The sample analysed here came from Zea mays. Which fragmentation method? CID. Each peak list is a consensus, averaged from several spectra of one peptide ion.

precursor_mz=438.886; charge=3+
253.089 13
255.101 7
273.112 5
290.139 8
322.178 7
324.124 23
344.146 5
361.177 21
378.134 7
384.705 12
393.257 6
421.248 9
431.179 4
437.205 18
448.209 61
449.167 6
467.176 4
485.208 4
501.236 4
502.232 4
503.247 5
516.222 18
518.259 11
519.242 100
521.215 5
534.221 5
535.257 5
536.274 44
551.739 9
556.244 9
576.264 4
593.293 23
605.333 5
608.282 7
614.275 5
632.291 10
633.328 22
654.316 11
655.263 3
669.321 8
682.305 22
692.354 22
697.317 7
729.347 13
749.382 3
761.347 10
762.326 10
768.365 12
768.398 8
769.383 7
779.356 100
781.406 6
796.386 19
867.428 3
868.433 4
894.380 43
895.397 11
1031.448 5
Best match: VIAHDPYASADR, 99%
Calculated mass: 1313.6364 Da
Bond coverage: 10 of 11
Residues the ladder does not order: D11-R12
Labelled peaks: 253.089 = int. HD, 273.112 = y2-NH3, 290.139 = y2, 322.178 = int. IAH, 324.124 = int. AHD, 344.146 = y3-NH3, 361.177 = y3, 393.257 = a4, 421.248 = b4, 431.179 = y4-NH3, 437.205 = int. IAHD, 448.209 = y4, 501.236 = y5-H2O, 516.222 = y9^2+, 518.259 = b5-H2O, 519.242 = y5, 536.274 = b5, 551.739 = y10^2+, 605.333 = a6, 608.282 = y11^2+, 633.328 = b6, 682.305 = y6, 761.347 = y7-H2O, 762.326 = y7-NH3, 768.398 = a7, 779.356 = y7, 796.386 = b7, 867.428 = b8, 894.380 = y8, 895.397 = y8 13C, 1031.448 = y9